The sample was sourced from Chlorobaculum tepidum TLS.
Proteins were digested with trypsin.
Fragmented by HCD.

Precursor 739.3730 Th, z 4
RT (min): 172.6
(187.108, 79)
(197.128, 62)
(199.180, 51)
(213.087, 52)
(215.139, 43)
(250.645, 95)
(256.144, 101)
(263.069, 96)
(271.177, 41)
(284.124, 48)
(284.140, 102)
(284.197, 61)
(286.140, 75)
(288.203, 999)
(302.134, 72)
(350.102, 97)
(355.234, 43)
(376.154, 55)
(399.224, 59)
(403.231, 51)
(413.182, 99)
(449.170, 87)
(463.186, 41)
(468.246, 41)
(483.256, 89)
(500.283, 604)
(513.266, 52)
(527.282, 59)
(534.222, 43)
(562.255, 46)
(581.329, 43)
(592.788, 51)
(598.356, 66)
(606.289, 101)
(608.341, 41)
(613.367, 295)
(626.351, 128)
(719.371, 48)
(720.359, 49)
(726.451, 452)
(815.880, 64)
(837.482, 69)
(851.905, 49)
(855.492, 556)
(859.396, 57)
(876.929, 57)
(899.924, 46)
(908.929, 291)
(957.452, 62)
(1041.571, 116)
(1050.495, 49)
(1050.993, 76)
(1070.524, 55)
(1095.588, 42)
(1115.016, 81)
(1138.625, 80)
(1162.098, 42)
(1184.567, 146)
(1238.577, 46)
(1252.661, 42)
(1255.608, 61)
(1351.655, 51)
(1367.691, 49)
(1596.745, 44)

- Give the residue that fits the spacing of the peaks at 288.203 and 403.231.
  Gap: 115.028 | Match: aspartate (D) | Residue mass: 115.027

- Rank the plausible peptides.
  {"VSDM[Oxidation]IAPEHLELHVDNPWEILPDLR": "99%"}

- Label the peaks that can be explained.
  y2 288.203 | y4 500.283 | y7 855.492 | y6 726.451 | y5 613.367 | b16++ 908.929 | y8 1041.571 | internal PW 284.140 | b16+++ 606.289 | internal PW-CO 256.144 | internal PWE 413.182 | internal SDM[Oxidation] 350.102 | internal DM[Oxidation] 263.069 | y4++ 250.645 | y4-NH3 483.256 | b4 449.170 | b19++ 1115.016 | y9 1138.625 | b2 187.108 | b18++ M+1 1050.993 | b3 302.134 | y7-H2O 837.482 | b17++ 957.452 | internal DM[Oxidation]I 376.154 | internal PD 213.087 | b12 1351.655 | y3 403.231 | y11 1367.691 | b15++ 851.905 | b18++ 1050.495 | internal PEHLEL 719.371 | b3-H2O 284.124 | b5 562.255 | b16-H2O++ 899.924 | b11 1238.577 | y10 1252.661 | internal SDM[Oxidation]I 463.186 | y2-NH3 271.177